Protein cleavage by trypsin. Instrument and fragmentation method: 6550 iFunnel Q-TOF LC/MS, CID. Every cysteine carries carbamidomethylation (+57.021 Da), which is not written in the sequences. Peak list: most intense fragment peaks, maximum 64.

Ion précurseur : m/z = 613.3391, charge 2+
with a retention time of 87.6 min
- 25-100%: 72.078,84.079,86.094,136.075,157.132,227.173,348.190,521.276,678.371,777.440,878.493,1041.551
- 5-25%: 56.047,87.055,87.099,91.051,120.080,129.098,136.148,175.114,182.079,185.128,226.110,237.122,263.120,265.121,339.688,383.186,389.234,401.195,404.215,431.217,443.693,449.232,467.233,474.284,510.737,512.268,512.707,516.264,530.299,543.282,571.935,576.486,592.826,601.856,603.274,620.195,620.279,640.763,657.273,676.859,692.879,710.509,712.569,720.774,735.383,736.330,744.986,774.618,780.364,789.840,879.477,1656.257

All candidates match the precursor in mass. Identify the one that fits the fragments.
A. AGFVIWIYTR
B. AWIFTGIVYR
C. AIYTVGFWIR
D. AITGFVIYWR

Selected: C, AIYTVGFWIR.

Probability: 0.99
Assigned peaks: y3 at 474.284 | y5 at 678.371 | y5(2+) at 339.688 | y6 at 777.440 | y7 at 878.493 | y8 at 1041.551 | y8(2+) at 521.276 | b2 at 185.128 | b3 at 348.190 | b4 at 449.232 | y8-H2O(2+) at 512.268 | b5-H2O at 530.299 | a2 at 157.132 | V immonium at 72.078 | L/I immonium at 86.094 | F immonium at 120.080 | Y immonium at 136.075